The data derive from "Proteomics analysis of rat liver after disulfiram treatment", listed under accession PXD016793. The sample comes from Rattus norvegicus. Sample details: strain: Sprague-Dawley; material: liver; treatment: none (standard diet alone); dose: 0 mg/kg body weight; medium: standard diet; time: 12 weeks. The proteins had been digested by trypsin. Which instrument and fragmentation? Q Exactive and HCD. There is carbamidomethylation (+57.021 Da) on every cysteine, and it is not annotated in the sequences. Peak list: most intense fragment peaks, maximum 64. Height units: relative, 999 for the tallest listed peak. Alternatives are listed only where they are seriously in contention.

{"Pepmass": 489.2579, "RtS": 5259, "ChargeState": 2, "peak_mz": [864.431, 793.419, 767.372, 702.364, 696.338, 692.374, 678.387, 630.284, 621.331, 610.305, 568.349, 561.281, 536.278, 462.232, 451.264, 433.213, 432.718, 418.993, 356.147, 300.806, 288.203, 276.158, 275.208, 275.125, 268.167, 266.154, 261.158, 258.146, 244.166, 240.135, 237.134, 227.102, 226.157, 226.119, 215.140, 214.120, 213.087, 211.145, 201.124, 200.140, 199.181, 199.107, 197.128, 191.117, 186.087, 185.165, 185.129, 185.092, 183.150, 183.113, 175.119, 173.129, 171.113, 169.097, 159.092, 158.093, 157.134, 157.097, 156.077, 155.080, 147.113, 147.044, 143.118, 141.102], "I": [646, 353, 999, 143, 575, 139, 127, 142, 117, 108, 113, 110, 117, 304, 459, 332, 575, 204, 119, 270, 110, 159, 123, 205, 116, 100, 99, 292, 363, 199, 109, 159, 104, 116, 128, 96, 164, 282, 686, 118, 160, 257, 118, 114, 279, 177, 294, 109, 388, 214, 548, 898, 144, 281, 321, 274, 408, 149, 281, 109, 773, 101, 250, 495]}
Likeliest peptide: LPASFWEK (confidence 99%)
Modifications: none; Chemical formula: C48H68N10O12; Matched intensity: 32%; Peptide ends: one end was not made by the enzyme
Interpreted peaks:
147.113  y1
276.158  y2
462.232  y3
696.338  y5
767.372  y6
864.431  y7
432.718  y7++
211.145  b2
702.364  b6
258.146  y2-H2O
183.150  a2
159.092  W immonium